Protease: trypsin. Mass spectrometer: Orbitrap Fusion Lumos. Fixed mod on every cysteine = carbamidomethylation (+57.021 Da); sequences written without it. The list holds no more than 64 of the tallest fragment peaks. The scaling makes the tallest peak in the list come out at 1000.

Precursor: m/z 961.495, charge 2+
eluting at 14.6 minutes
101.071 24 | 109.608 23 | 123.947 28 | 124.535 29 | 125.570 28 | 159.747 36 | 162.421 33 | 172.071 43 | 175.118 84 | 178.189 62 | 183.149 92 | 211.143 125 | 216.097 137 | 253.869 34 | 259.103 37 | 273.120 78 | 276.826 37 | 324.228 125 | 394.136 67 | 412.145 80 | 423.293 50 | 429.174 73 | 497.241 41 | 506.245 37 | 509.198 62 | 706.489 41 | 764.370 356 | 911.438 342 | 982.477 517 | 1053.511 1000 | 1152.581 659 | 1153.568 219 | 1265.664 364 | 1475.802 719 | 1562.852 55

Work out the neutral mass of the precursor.
1920.975 Da, the result of (m/z minus 1.00728) times 2.

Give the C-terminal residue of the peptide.
Residue: arginine (R).

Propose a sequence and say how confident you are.
TNGSSPLLVAAFGACSLTR
Confidence: 99%

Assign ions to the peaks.
175.118 (y1), 764.370 (y7), 911.438 (y8), 982.477 (y9), 1053.511 (y10), 1152.581 (y11), 1265.664 (y12), 1475.802 (y14), 216.097 (b2), 273.120 (b3), 429.174 (b5-H2O), 172.071 (internal-NG), 183.149 (internal-PL-CO), 211.143 (internal-PL), 259.103 (internal-NGS), 324.228 (internal-PLL), 423.293 (internal-PLLV)

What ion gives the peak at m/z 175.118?
The ion at m/z 175.118 is y1, corresponding to the last residue (R), charge 1+.

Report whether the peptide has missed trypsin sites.
Missed sites: 0.